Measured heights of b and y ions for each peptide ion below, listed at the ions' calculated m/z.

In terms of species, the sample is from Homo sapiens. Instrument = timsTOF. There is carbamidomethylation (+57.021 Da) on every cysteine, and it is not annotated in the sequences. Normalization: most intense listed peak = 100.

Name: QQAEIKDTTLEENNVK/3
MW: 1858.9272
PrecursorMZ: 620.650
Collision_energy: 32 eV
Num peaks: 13
457.204 100 b4
474.267 80 y4
570.288 65 b5
603.310 69 y5
645.830 62 y11^2
698.383 62 b6
732.352 74 y6
750.862 37 b13^2
802.412 56 y14^2
845.436 59 y7
946.484 38 y8
1047.532 73 y9
1162.559 62 y10

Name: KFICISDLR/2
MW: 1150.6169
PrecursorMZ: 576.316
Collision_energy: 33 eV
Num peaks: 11
276.171 23 b2
288.203 86 y2
389.255 100 b3
490.262 30 y4
549.285 43 b4
603.346 51 y5
662.369 30 b5
763.377 40 y6
864.428 19 b7
876.461 38 y7
1023.529 78 y8

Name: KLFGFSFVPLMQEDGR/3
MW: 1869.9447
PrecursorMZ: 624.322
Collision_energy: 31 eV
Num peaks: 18
232.140 49 y2
302.638 95 y5^2
340.692 69 b6^2
347.167 30 y3
389.255 24 b3
446.276 35 b4
473.227 100 y8^2
476.210 28 y4
512.287 28 b9^2
604.269 45 y5
639.811 41 y11^2
680.377 28 b6
735.309 83 y6
827.445 54 b7
848.393 24 y7
926.513 49 b8
945.446 56 y8
1136.650 36 b10

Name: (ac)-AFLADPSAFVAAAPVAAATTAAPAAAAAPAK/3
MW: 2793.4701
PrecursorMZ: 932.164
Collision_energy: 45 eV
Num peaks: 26
261.123 47 b2
315.203 51 y3
374.207 36 b3
386.240 29 y4
445.245 62 b4
457.277 26 y5
528.314 38 y6
560.271 100 b5
657.324 33 b6
744.356 44 b7
760.925 44 y18^2
767.441 28 y9
796.444 45 y19^2
815.393 61 b8
838.478 51 y10
909.515 29 y11
962.462 46 b9
1010.563 62 y12
1061.530 24 b10
1111.611 58 y13
1132.567 56 b11
1182.648 33 y14
1203.604 17 b12
1253.685 25 y15
1274.642 36 b13
1324.722 20 y16

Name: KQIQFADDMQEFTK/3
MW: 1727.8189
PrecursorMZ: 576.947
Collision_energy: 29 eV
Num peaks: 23
248.160 24 y2
326.669 37 y5^2
358.708 56 b6^2
370.245 29 b3
395.229 19 y3
449.702 11 y7^2
498.303 100 b4
507.216 51 y8^2
524.271 35 y4
542.734 32 y9^2
603.285 15 b10^2
645.372 71 b5
652.330 45 y5
716.409 54 b6
783.371 24 y6
831.436 18 b7
898.398 23 y7
946.463 47 b8
1013.424 46 y8
1077.503 15 b9
1084.462 24 y9
1231.530 12 y10
1334.604 16 b11